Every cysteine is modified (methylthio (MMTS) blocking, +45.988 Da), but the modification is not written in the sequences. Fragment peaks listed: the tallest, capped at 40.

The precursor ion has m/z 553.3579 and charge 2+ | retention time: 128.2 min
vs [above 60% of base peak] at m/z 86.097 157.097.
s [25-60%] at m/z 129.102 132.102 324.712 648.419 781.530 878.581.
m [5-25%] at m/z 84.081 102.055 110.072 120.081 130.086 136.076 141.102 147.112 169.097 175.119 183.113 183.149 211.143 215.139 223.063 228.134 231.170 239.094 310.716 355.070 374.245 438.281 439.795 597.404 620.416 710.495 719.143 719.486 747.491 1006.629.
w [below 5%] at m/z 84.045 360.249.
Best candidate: VGAPALRPLVI
Est. probability: 99%
Mods: none
Theoretical neutral mass: 1104.7019 Da
Bond coverage: 7 of 10
Source protein: CCAAT/enhancer-binding protein alpha (CEBPA, P49715)
Species: Homo sapiens
Precursor neutral mass: 1104.701 Da
Cleavage: one end was not made by the enzyme
Order not fixed by the main ion series: V1-G2, R7-L9
Peak assignments:
b2 157.097
imm. L/I 86.097
y8 878.581
internal PALRPL 648.419
y7 781.530
a2 129.102
y1 132.102
internal AP 169.097
internal AP-CO 141.102
y6 710.495
b9^2 438.281
internal PL 211.143
y5 597.404
b3 228.134
internal PL-CO 183.149
y2 231.170
y8^2 439.795

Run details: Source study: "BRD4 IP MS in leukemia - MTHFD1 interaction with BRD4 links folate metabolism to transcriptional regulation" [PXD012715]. Species sampled: Homo sapiens. Conditions of this sample: strain: MV4-11; material: nuclear extract of leukemia cells; treatment: anti-BRD4 pull-down; extract: BRD4 immunopurification, on-bead digest. Proteolysis was carried out with trypsin. Measured on Q Exactive (HCD).